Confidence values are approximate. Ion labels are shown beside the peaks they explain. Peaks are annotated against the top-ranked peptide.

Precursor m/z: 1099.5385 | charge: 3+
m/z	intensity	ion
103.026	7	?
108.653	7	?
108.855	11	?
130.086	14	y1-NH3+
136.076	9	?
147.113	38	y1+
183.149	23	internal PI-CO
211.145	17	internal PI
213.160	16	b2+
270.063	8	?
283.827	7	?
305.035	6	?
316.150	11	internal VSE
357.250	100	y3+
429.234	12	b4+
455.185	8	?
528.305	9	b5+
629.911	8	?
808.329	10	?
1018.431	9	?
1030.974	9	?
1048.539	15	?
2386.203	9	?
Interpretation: LVSEVLESNGSTSQASIC[+71.0371]ASTLAM[+15.9949]MDAGVPIK, unlikely, 30%; else LVSEVLESNGSTSQASIC[+71.0371]ASTLAMM[+15.9949]DAGVPIK, unlikely, 30%
Observed mass: 3295.594 Da

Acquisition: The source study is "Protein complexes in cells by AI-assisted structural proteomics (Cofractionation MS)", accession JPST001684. Material from Bacillus subtilis subsp. subtilis str. 168 was analysed. Sample details: strain: 168. Enzyme used for proteolysis: trypsin. Data were collected on Q Exactive.